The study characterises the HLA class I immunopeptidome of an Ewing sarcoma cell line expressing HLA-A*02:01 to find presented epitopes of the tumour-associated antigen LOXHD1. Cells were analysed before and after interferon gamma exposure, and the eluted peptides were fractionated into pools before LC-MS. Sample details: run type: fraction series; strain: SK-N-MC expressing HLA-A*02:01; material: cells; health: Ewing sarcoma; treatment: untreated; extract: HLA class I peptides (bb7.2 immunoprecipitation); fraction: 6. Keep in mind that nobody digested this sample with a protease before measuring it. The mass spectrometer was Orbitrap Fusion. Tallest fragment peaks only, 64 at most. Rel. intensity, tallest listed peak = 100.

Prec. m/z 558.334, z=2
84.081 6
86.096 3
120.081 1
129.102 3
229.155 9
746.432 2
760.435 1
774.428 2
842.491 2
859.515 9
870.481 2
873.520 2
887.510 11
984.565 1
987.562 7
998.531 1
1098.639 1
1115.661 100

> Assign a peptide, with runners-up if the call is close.
* KNIDRFIPI (confidence 0.99)

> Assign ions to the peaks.
1115.661 parent
887.510 b_7
859.515 a_7
229.155 y_2
987.562 y_8
84.081 Imm-K-NH3
86.096 Imm-L/I
746.432 a_6
873.520 y_7
870.481 b_7-NH3
774.428 b_6
120.081 Imm-F
760.435 y_6
984.565 b_8

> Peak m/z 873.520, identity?
Ion: y_7. m/z: 873.520. Corresponds to the last 7 residues (IDRFIPI), charge 1+.